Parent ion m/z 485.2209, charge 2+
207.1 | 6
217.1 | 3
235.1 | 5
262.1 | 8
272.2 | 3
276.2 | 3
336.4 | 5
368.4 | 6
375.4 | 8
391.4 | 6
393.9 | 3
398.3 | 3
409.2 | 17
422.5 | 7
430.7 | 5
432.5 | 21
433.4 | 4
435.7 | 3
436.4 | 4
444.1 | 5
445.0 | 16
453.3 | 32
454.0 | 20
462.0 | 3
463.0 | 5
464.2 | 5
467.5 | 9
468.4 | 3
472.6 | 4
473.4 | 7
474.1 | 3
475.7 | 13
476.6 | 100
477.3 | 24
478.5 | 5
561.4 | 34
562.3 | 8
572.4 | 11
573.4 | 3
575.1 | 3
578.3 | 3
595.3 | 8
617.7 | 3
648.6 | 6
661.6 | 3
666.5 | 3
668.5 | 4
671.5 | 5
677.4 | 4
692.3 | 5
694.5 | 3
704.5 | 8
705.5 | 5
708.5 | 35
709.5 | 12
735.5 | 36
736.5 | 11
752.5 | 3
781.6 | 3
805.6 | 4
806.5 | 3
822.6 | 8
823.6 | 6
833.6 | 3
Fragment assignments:
276.2,y2
375.4,y3
561.4,y5
708.5,y6
822.6,y7
262.1,b2
409.2,b3
595.3,b5
694.5,b6
391.4,b3-H2O
578.3,b5-NH3
677.4,b6-NH3
666.5,a6
476.6,precursor-H2O++
562.3,y5 isotope
709.5,y6 isotope
Candidate peptides:
1) M(+15.99)NFADVEK (prob. 0.99)
Backbone bonds with an ion: 5 of 7; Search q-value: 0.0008; Precursor neutral mass: 968.427 Da; Stretches of unproven order: A4-D5, E7-K8

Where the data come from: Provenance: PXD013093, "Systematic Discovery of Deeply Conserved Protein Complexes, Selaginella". The biological material was derived from Selaginella moellendorffii. Conditions of this sample: run type: fraction series; material: green tissue; extract: native protein extract, size exclusion chromatography; fraction: SEC fraction 04. Proteolysis: trypsin. The measurements were made on Orbitrap Fusion Lumos. Fragments were measured at unit resolution, so match them within 0.5 m/z.